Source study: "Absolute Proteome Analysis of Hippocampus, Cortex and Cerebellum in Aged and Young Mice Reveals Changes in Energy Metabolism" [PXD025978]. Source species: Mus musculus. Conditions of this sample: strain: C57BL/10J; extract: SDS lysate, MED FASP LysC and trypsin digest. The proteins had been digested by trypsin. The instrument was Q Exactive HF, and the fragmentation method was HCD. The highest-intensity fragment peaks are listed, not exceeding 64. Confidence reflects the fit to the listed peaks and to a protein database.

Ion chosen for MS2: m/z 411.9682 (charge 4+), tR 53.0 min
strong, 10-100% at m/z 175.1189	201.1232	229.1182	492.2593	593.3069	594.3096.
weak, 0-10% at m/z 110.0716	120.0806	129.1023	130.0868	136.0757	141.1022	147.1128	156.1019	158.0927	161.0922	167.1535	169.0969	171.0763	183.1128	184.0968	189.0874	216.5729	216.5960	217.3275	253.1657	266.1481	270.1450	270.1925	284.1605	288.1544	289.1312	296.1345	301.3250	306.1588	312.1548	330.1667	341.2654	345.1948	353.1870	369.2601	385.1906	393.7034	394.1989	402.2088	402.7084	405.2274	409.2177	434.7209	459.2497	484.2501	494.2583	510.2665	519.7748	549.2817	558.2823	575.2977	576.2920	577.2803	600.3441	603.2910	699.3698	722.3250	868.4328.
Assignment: ASHLTPAVYARLCDK
Estimated confidence: 90%
PTMs: none | Formula: C72H117N21O21S | Monoisotopic mass: 1643.8454 Da | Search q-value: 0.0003 | Protein's organism: Mus musculus | Measured neutral mass: 1643.844 Da | Residues whose order the peaks leave open: A1-H3, A10-D14
Peak identities: imm H 110.0716, y1-H2O+ 129.1023, y1-NH3+ 130.0868, imm Y 136.0757, y1+ 147.1128, b3+ 296.1345, y6++ 353.1870, b4+ 409.2177, y7++ 434.7209, y8++ 484.2501, b5-H2O+ 492.2593, b5+ 510.2665, y9++ 519.7748, y7+ 868.4328